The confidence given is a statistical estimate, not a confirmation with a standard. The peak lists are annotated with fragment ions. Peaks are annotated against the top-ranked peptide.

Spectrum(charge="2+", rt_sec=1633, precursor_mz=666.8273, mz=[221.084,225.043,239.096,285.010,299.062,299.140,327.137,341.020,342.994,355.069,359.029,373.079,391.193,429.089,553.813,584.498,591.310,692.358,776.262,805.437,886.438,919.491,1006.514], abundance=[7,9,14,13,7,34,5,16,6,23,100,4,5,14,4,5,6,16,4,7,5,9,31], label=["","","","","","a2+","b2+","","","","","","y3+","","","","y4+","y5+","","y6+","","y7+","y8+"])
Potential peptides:
1. YYSNLTK[+72.0211]SER [90%]
Calculated monoisotopic mass: 1331.6357 Da
Precursor error: +3.2 ppm
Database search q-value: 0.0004
From protein: Eukaryotic elongation factor 2 kinase (EEF2K, O00418)
Position in protein: 59-68
Taxon: Homo sapiens
Order taken from the database: S8-R10

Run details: Origin (species): Homo sapiens. Experimental condition: strain: HepG2; material: cells; health: hepatoblastoma; genotype: SIRT1 knockout; extract: lysine lactylation peptide enrichment (pan anti-Kla). Cleaved with trypsin. Instrument: Q Exactive HF; fragmentation: HCD.